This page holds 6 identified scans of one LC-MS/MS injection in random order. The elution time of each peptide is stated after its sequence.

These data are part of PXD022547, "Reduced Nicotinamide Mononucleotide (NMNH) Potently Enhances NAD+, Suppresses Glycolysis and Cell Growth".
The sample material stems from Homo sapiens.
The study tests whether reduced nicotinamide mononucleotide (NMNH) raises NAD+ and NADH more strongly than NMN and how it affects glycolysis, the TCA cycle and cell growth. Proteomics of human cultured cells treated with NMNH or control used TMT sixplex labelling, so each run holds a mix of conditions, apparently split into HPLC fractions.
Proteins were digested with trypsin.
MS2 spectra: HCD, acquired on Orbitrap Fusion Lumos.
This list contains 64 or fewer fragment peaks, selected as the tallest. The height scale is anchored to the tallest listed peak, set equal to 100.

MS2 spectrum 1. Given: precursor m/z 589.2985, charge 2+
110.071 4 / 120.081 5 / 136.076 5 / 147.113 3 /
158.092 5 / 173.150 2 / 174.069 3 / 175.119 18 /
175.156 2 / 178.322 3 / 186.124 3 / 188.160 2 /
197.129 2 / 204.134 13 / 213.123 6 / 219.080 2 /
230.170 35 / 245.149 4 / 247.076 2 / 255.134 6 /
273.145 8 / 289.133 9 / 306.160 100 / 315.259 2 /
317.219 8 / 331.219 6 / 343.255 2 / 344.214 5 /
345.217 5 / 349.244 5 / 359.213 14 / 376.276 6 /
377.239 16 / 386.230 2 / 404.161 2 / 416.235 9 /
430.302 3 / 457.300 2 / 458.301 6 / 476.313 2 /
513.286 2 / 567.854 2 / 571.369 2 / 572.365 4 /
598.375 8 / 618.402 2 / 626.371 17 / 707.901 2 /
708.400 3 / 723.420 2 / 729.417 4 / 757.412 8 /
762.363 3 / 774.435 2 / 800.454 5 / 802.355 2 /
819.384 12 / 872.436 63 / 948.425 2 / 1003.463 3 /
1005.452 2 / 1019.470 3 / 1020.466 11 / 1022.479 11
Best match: [TMT6plex]-EGPLMDMR
Probability: 0.99
Fragment assignments:
110.071 4 = n/a / 120.081 5 = n/a / 136.076 5 = n/a / 147.113 3 = n/a /
158.092 5 = y1-NH3 / 173.150 2 = n/a / 174.069 3 = n/a / 175.119 18 = y1 /
175.156 2 = n/a / 178.322 3 = n/a / 186.124 3 = n/a / 188.160 2 = n/a /
197.129 2 = n/a / 204.134 13 = n/a / 213.123 6 = n/a / 219.080 2 = int(MD-CO) /
230.170 35 = cleaved tag / 245.149 4 = n/a / 247.076 2 = int(MD) / 255.134 6 = n/a /
273.145 8 = n/a / 289.133 9 = y2-NH3 / 306.160 100 = y2 / 315.259 2 = n/a /
317.219 8 = n/a / 331.219 6 = a1 / 343.255 2 = n/a / 344.214 5 = n/a /
345.217 5 = n/a / 349.244 5 = n/a / 359.213 14 = b1 / 376.276 6 = n/a /
377.239 16 = n/a / 386.230 2 = n/a / 404.161 2 = y3-NH3 / 416.235 9 = b2 /
430.302 3 = n/a / 457.300 2 = n/a / 458.301 6 = n/a / 476.313 2 = n/a /
513.286 2 = b3 / 567.854 2 = n/a / 571.369 2 = n/a / 572.365 4 = n/a /
598.375 8 = a4 / 618.402 2 = n/a / 626.371 17 = b4 / 707.901 2 = n/a /
708.400 3 = n/a / 723.420 2 = n/a / 729.417 4 = a5 / 757.412 8 = b5 /
762.363 3 = y6 / 774.435 2 = n/a / 800.454 5 = n/a / 802.355 2 = y7-NH3 /
819.384 12 = y7 / 872.436 63 = b6 / 948.425 2 = n/a / 1003.463 3 = n/a /
1005.452 2 = n/a / 1019.470 3 = n/a / 1020.466 11 = n/a / 1022.479 11 = n/a
RT: 43.4 min

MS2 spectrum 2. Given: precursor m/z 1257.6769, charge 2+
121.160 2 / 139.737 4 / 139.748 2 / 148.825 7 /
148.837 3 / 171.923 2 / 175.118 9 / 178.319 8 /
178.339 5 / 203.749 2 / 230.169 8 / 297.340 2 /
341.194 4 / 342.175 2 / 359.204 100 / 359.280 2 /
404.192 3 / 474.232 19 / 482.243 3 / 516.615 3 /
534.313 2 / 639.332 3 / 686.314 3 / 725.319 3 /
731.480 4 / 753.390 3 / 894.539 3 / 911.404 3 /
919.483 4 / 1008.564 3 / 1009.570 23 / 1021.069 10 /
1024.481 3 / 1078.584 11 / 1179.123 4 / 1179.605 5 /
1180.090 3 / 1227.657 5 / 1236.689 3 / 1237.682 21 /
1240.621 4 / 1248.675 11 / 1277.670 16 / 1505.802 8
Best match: [TMT6plex]-SGK[TMT6plex]YDLDFK[TMT6plex]SPDDPSR
Probability: 0.99
Fragment assignments:
121.160 2 = n/a / 139.737 4 = n/a / 139.748 2 = n/a / 148.825 7 = n/a /
148.837 3 = n/a / 171.923 2 = n/a / 175.118 9 = y1 / 178.319 8 = n/a /
178.339 5 = n/a / 203.749 2 = n/a / 230.169 8 = cleaved tag / 297.340 2 = n/a /
341.194 4 = y3-H2O / 342.175 2 = y3-NH3 / 359.204 100 = y3 / 359.280 2 = n/a /
404.192 3 = n/a / 474.232 19 = y4 / 482.243 3 = n/a / 516.615 3 = n/a /
534.313 2 = n/a / 639.332 3 = y9++ / 686.314 3 = y6 / 725.319 3 = n/a /
731.480 4 = b3 / 753.390 3 = y11++ / 894.539 3 = b4 / 911.404 3 = n/a /
919.483 4 = n/a / 1008.564 3 = n/a / 1009.570 23 = b5 / 1021.069 10 = b12++ /
1024.481 3 = n/a / 1078.584 11 = b13++ / 1179.123 4 = n/a / 1179.605 5 = n/a /
1180.090 3 = n/a / 1227.657 5 = n/a / 1236.689 3 = n/a / 1237.682 21 = b7 /
1240.621 4 = n/a / 1248.675 11 = p-H2O++ / 1277.670 16 = y9 / 1505.802 8 = y11
RT: 47.2 min

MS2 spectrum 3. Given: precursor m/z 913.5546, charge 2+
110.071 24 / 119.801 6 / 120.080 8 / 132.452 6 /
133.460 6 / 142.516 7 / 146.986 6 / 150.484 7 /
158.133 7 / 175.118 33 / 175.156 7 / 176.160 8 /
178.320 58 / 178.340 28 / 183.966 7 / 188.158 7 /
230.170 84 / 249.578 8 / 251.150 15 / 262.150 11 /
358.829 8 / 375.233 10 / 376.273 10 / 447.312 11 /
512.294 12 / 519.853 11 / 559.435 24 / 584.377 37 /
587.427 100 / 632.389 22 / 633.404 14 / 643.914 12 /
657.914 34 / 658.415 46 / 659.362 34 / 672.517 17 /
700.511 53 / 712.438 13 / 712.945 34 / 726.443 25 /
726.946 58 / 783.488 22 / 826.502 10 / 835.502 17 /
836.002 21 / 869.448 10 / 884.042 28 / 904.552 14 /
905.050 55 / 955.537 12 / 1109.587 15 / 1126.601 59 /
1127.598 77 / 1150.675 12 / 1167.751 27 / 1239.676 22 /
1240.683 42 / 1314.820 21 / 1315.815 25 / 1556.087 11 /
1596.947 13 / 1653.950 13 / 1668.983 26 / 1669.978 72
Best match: [TMT6plex]-K[TMT6plex]LPIQEFHLSR
Probability: 0.99
Fragment assignments:
110.071 24 = H immonium / 119.801 6 = n/a / 120.080 8 = F immonium / 132.452 6 = n/a /
133.460 6 = n/a / 142.516 7 = n/a / 146.986 6 = n/a / 150.484 7 = n/a /
158.133 7 = n/a / 175.118 33 = y1 / 175.156 7 = n/a / 176.160 8 = n/a /
178.320 58 = n/a / 178.340 28 = n/a / 183.966 7 = n/a / 188.158 7 = n/a /
230.170 84 = cleaved tag / 249.578 8 = n/a / 251.150 15 = int(HL) / 262.150 11 = y2 /
358.829 8 = n/a / 375.233 10 = y3 / 376.273 10 = n/a / 447.312 11 = n/a /
512.294 12 = y4 / 519.853 11 = b5++ / 559.435 24 = a1 / 584.377 37 = b6++ /
587.427 100 = b1 / 632.389 22 = n/a / 633.404 14 = n/a / 643.914 12 = n/a /
657.914 34 = b7++ / 658.415 46 = b7++ isotope / 659.362 34 = y5 / 672.517 17 = a2 /
700.511 53 = b2 / 712.438 13 = n/a / 712.945 34 = n/a / 726.443 25 = b8++ /
726.946 58 = n/a / 783.488 22 = n/a / 826.502 10 = b10++ / 835.502 17 = n/a /
836.002 21 = n/a / 869.448 10 = n/a / 884.042 28 = n/a / 904.552 14 = p-H2O++ /
905.050 55 = p-NH3++ / 955.537 12 = n/a / 1109.587 15 = n/a / 1126.601 59 = y9 /
1127.598 77 = y9 isotope / 1150.675 12 = n/a / 1167.751 27 = b6 / 1239.676 22 = y10 /
1240.683 42 = n/a / 1314.820 21 = b7 / 1315.815 25 = b7 isotope / 1556.087 11 = n/a /
1596.947 13 = n/a / 1653.950 13 = n/a / 1668.983 26 = n/a / 1669.978 72 = n/a
RT: 48.7 min

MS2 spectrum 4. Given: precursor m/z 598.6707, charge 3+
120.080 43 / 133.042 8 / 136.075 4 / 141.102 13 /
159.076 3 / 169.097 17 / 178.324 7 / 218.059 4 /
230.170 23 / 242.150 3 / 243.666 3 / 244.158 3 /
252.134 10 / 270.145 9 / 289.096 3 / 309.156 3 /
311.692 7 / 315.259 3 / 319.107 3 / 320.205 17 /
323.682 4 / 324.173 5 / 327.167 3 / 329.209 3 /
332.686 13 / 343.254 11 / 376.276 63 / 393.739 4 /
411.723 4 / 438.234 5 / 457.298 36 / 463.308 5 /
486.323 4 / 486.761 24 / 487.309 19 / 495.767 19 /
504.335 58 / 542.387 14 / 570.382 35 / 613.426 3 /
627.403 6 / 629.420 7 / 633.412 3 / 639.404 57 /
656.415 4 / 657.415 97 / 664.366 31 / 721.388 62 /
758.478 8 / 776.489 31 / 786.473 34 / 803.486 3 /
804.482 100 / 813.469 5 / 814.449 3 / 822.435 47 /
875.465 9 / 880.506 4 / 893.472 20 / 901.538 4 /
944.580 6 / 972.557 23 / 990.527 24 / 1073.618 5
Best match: [TMT6plex]-LNISFPATGC[Carbamidomethyl]QK[TMT6plex]
Probability: 0.99
Fragment assignments:
120.080 43 = F immonium / 133.042 8 = C(cam) immonium / 136.075 4 = n/a / 141.102 13 = int(PA-CO) /
159.076 3 = int(TG) / 169.097 17 = int(PA) / 178.324 7 = n/a / 218.059 4 = int(GC[Carbamidomethyl]) /
230.170 23 = cleaved tag / 242.150 3 = n/a / 243.666 3 = n/a / 244.158 3 = y2-NH3++ /
252.134 10 = int(PAT-H2O) / 270.145 9 = int(PAT) / 289.096 3 = int(C[Carbamidomethyl]Q) / 309.156 3 = n/a /
311.692 7 = n/a / 315.259 3 = a1 / 319.107 3 = int(TGC[Carbamidomethyl]) / 320.205 17 = n/a /
323.682 4 = n/a / 324.173 5 = y3-NH3++ / 327.167 3 = int(PATG) / 329.209 3 = n/a /
332.686 13 = y3++ / 343.254 11 = b1 / 376.276 63 = y1 / 393.739 4 = n/a /
411.723 4 = y5++ / 438.234 5 = y6-H2O++ / 457.298 36 = b2 / 463.308 5 = n/a /
486.323 4 = y2-H2O / 486.761 24 = y7-H2O++ / 487.309 19 = y2-NH3 / 495.767 19 = y7++ /
504.335 58 = y2 / 542.387 14 = a3 / 570.382 35 = b3 / 613.426 3 = n/a /
627.403 6 = n/a / 629.420 7 = a4 / 633.412 3 = n/a / 639.404 57 = b4-H2O /
656.415 4 = n/a / 657.415 97 = b4 / 664.366 31 = y3 / 721.388 62 = y4 /
758.478 8 = n/a / 776.489 31 = a5 / 786.473 34 = b5-H2O / 803.486 3 = n/a /
804.482 100 = b5 / 813.469 5 = n/a / 814.449 3 = n/a / 822.435 47 = y5 /
875.465 9 = y6-H2O / 880.506 4 = n/a / 893.472 20 = y6 / 901.538 4 = b6 /
944.580 6 = n/a / 972.557 23 = n/a / 990.527 24 = y7 / 1073.618 5 = b8
RT: 65.0 min

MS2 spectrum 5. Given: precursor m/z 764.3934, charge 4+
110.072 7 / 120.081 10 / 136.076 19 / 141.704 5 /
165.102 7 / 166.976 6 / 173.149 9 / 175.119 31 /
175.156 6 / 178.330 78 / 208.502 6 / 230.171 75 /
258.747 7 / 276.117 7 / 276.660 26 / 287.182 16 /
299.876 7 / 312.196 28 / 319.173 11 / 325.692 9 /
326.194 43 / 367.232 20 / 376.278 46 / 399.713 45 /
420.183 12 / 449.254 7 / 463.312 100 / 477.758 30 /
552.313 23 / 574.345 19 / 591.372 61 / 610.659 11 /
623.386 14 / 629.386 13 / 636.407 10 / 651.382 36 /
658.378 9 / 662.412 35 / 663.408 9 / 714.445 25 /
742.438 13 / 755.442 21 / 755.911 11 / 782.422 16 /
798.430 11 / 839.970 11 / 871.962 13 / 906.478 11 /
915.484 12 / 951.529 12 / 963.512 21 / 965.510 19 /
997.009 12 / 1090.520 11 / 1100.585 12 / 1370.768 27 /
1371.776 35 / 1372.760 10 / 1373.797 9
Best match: [TMT6plex]-HQGVM[Oxidation]VGMGQK[TMT6plex]DSYVGDEAQSK[TMT6plex]
Probability: 0.98
Fragment assignments:
110.072 7 = H immonium / 120.081 10 = n/a / 136.076 19 = Y immonium / 141.704 5 = n/a /
165.102 7 = n/a / 166.976 6 = n/a / 173.149 9 = n/a / 175.119 31 = n/a /
175.156 6 = n/a / 178.330 78 = n/a / 208.502 6 = n/a / 230.171 75 = cleaved tag /
258.747 7 = n/a / 276.117 7 = n/a / 276.660 26 = b3++ / 287.182 16 = y3-H2O++ /
299.876 7 = n/a / 312.196 28 = n/a / 319.173 11 = n/a / 325.692 9 = n/a /
326.194 43 = b4++ / 367.232 20 = b1 / 376.278 46 = y1 / 399.713 45 = b5++ /
420.183 12 = n/a / 449.254 7 = b6++ / 463.312 100 = y2 / 477.758 30 = b7++ /
552.313 23 = b3 / 574.345 19 = y3-NH3 / 591.372 61 = y3 / 610.659 11 = b13+++ /
623.386 14 = a4 / 629.386 13 = n/a / 636.407 10 = n/a / 651.382 36 = b4 /
658.378 9 = int(GQK[TMT6plex]D) / 662.412 35 = y4 / 663.408 9 = n/a / 714.445 25 = n/a /
742.438 13 = n/a / 755.442 21 = n/a / 755.911 11 = n/a / 782.422 16 = n/a /
798.430 11 = n/a / 839.970 11 = n/a / 871.962 13 = b12++ / 906.478 11 = y6 /
915.484 12 = b13++ / 951.529 12 = n/a / 963.512 21 = y7 / 965.510 19 = n/a /
997.009 12 = b14++ / 1090.520 11 = n/a / 1100.585 12 = n/a / 1370.768 27 = n/a /
1371.776 35 = n/a / 1372.760 10 = n/a / 1373.797 9 = n/a
RT: 42.2 min

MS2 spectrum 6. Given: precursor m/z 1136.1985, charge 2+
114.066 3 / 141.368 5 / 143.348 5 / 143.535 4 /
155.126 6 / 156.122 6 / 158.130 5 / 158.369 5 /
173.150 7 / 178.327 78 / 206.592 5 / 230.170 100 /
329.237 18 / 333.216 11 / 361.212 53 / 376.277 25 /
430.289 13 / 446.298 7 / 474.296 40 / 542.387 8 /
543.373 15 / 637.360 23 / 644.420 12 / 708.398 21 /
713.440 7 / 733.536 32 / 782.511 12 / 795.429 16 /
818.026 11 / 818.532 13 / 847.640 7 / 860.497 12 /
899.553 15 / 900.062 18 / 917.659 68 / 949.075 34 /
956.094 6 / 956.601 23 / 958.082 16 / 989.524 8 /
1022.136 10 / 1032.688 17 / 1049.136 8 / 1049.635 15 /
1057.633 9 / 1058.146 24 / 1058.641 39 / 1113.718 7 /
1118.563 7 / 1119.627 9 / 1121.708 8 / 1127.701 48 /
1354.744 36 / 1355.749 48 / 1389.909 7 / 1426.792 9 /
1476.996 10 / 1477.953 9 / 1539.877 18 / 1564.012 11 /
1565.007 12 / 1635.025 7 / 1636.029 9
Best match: [TMT6plex]-MIYASSK[TMT6plex]DAIK[TMT6plex]K[TMT6plex]
Probability: 0.99
Fragment assignments:
114.066 3 = n/a / 141.368 5 = n/a / 143.348 5 = n/a / 143.535 4 = n/a /
155.126 6 = n/a / 156.122 6 = n/a / 158.130 5 = n/a / 158.369 5 = n/a /
173.150 7 = n/a / 178.327 78 = n/a / 206.592 5 = n/a / 230.170 100 = cleaved tag /
329.237 18 = n/a / 333.216 11 = a1 / 361.212 53 = b1 / 376.277 25 = y1 /
430.289 13 = n/a / 446.298 7 = a2 / 474.296 40 = b2 / 542.387 8 = int(AIK[TMT6plex]) /
543.373 15 = n/a / 637.360 23 = b3 / 644.420 12 = n/a / 708.398 21 = b4 /
713.440 7 = n/a / 733.536 32 = y2 / 782.511 12 = y8++ / 795.429 16 = b5 /
818.026 11 = y9++ / 818.532 13 = y9++ isotope / 847.640 7 = n/a / 860.497 12 = n/a /
899.553 15 = y10++ / 900.062 18 = y10++ isotope / 917.659 68 = y4 / 949.075 34 = n/a /
956.094 6 = y11++ / 956.601 23 = n/a / 958.082 16 = n/a / 989.524 8 = n/a /
1022.136 10 = n/a / 1032.688 17 = y5 / 1049.136 8 = n/a / 1049.635 15 = n/a /
1057.633 9 = n/a / 1058.146 24 = n/a / 1058.641 39 = n/a / 1113.718 7 = n/a /
1118.563 7 = n/a / 1119.627 9 = n/a / 1121.708 8 = n/a / 1127.701 48 = n/a /
1354.744 36 = b8 / 1355.749 48 = b8 isotope / 1389.909 7 = n/a / 1426.792 9 = n/a /
1476.996 10 = n/a / 1477.953 9 = n/a / 1539.877 18 = n/a / 1564.012 11 = y8 /
1565.007 12 = y8 isotope / 1635.025 7 = n/a / 1636.029 9 = n/a
RT: 44.7 min